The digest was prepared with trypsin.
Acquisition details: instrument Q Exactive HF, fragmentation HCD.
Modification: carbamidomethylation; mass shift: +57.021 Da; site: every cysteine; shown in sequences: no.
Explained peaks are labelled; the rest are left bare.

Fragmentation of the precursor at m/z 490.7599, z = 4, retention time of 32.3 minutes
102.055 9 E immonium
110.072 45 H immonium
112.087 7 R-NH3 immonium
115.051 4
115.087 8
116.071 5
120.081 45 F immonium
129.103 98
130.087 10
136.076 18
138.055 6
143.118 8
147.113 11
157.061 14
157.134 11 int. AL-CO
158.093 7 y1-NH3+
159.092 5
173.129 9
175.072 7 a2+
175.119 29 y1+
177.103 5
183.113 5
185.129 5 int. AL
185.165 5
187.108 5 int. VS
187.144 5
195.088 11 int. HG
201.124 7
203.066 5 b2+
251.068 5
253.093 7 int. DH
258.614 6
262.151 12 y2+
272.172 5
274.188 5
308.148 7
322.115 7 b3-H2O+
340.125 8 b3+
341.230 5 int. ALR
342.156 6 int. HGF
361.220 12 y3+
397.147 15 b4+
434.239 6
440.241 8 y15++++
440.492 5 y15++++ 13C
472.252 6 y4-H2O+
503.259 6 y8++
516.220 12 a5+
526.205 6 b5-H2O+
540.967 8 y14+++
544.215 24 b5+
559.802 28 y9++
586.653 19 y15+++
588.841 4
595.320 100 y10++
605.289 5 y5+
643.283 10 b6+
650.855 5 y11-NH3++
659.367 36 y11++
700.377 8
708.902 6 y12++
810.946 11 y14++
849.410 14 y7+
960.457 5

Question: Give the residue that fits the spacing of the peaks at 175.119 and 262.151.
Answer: It works out to 87.032, which fits serine (S) (residue mass 87.032).

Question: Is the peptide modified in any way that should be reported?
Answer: No, there is none to report.

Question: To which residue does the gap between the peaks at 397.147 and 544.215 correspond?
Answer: Gap: 147.068 | Match: phenylalanine (F) | Residue mass: 147.068

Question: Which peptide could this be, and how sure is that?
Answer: SDHGFVKALRPFDEVSR (almost certain, 99%)